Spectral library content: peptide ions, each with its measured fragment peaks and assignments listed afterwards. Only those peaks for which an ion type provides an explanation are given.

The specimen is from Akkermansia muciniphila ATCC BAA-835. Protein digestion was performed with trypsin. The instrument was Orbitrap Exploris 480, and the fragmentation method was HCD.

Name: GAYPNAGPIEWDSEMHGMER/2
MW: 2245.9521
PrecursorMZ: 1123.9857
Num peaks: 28
136.076 24 immonium Y
175.119 9 y1
212.103 16 internal-PN
283.140 17 internal-PNA
292.128 6 b3
492.223 21 y4
546.270 6 a6
550.297 6 internal-PNAGPI
557.238 6 b6-NH3
574.263 10 b6
629.281 15 y5
631.289 7 b7
760.324 11 y6
808.847 10 y13++
837.353 9 y14++
837.855 11 y14++ isotope
872.876 10 y15++
969.417 5 y17-H2O++
969.916 15 y17-NH3++
976.399 22 y8
978.422 73 y17++
978.924 100 y17++ isotope
1051.450 5 y18-NH3++
1091.423 17 y9
1277.504 24 y10
1406.556 16 y11
1616.684 15 y13
1673.714 18 y14
Chance of being right: 0.99

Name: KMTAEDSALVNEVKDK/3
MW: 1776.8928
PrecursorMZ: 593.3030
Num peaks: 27
129.102 79 y1-H2O
130.086 8 y1-NH3
147.113 17 y1
262.140 13 y2
343.159 13 internal-VNE
366.696 10 y6++
390.234 21 y3
416.232 13 y7++
472.774 11 y8++
489.304 19 y4
587.305 17 parent-H2O+++
618.344 20 y5
676.296 11 b6
709.358 7 y13++
715.361 22 y6-NH3
732.389 100 y6
745.312 18 b7-H2O
759.886 22 y14++
763.331 28 b7
817.342 9 b8-NH3
825.411 19 y15++
831.457 63 y7
834.366 86 b8
944.542 23 y8
947.450 59 b9
1046.513 10 b10
1102.607 8 y10
Chance of being right: 0.99

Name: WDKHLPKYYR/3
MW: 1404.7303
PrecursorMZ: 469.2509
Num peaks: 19
110.071 18 immonium H
136.076 16 immonium Y
159.092 58 immonium W
175.119 17 y1
226.156 11 internal-PK
251.150 13 internal-HL
338.182 10 y2
363.700 40 y5++
413.182 9 b3-NH3
463.576 41 parent-NH3+++
488.771 22 y7++
494.272 12 internal-DKHL
501.245 43 y3
549.258 15 b4-H2O
552.819 12 y8++
610.330 31 y9++
629.335 24 y4
726.394 100 y5
839.473 26 y6
Chance of being right: 0.99

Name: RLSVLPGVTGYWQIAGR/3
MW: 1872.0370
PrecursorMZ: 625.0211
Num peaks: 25
136.075 47 immonium Y
155.082 13 internal-PG
159.091 35 immonium W
173.128 67 internal-LS-CO
201.123 14 internal-LS
232.140 19 y2
303.177 27 y3
350.147 10 internal-YW
416.261 38 y4
456.293 16 b4
481.793 11 b10-H2O++
527.295 12 y5-NH3
541.382 18 a5
544.319 59 y5
569.376 100 b5
723.450 90 b7
730.399 87 y6
794.525 31 a8
822.522 43 b8
893.463 29 y7
923.570 10 b9
950.483 61 y8
980.590 43 b10
1051.531 51 y9
1143.648 25 b11
Chance of being right: 0.99